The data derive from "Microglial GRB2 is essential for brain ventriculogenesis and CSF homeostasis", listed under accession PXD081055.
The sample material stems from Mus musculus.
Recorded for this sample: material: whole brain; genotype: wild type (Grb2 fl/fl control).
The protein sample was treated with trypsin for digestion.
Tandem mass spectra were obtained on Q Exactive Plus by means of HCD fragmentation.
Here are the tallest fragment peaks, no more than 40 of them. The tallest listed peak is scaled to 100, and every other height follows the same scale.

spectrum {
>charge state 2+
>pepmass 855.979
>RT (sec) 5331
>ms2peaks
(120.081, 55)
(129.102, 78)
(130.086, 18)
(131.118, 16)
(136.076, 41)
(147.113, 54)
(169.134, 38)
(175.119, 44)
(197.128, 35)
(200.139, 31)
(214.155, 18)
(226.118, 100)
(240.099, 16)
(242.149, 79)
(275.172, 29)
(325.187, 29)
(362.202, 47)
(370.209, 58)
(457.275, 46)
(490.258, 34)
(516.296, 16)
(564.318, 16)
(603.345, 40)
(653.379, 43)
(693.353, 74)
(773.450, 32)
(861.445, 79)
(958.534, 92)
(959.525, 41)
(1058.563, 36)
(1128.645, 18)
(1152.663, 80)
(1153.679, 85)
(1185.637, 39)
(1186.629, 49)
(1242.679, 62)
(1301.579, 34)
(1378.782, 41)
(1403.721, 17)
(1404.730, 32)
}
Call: LQQVNGLGQGLIQSAGK [confident, 99%]
Modifications: none | Matched intensity: 37% | Bonds covered: 11 of 16 | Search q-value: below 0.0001 | Stretches of unproven order: L1-Q2, G6-L7, G8-Q9, G10-L11, A15-G16
Peak assignments:
  958.534 y10+
  242.149 b2+
  129.102 y1-H2O+
  1242.679 y13+
  370.209 b3+
  147.113 y1+
  362.202 y4+
  603.345 y6+
  490.258 y5+
  773.450 y8+
  275.172 y3+
  130.086 y1-NH3+
  1128.645 y12+
  214.155 a2+